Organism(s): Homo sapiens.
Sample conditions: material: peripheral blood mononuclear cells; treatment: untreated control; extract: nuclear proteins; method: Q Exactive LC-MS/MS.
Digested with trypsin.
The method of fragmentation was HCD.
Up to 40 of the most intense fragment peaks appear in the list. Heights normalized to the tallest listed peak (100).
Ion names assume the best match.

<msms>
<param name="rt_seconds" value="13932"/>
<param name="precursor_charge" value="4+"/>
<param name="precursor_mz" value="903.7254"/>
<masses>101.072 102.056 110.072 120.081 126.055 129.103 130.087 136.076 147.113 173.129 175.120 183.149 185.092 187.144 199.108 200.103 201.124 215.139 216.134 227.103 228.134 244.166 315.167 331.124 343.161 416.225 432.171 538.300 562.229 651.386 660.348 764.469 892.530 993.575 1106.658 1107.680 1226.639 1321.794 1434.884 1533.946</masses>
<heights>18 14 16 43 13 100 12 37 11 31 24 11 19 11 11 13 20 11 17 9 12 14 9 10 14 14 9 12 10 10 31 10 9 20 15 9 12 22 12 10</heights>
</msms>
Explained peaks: 101.072 imm Q | 102.056 imm E | 136.076 imm Y | 175.120 y(1) | 199.108 b(2)-NH3 | 216.134 b(2) | 315.167 int. KAD | 331.124 int. TND | 343.161 int. NDI | 432.171 int. TTND | 538.300 y(4) | 562.229 b(5) | 651.386 y(5) | 764.469 y(6) | 892.530 y(7) | 993.575 y(8) | 1106.658 y(9) | 1321.794 y(11) | 1434.884 y(12) | 1533.946 y(13)
Likeliest peptide: SKADC[Carbamidomethyl]PTMEAQTTLTTNDIVISKLTQILSYLR
How sure: 90%
Also possible: none close
Modified residues: carbamidomethylation on C5; Chemical formula: C155H263N41O53S2; Calculated mass: 3610.8586 Da; Mass error: +3.8 ppm; Explained intensity: 42%; Backbone bonds with an ion: 12 of 31; Protein: Protein Red (IK, Q13123); Observed mass: 3610.872 Da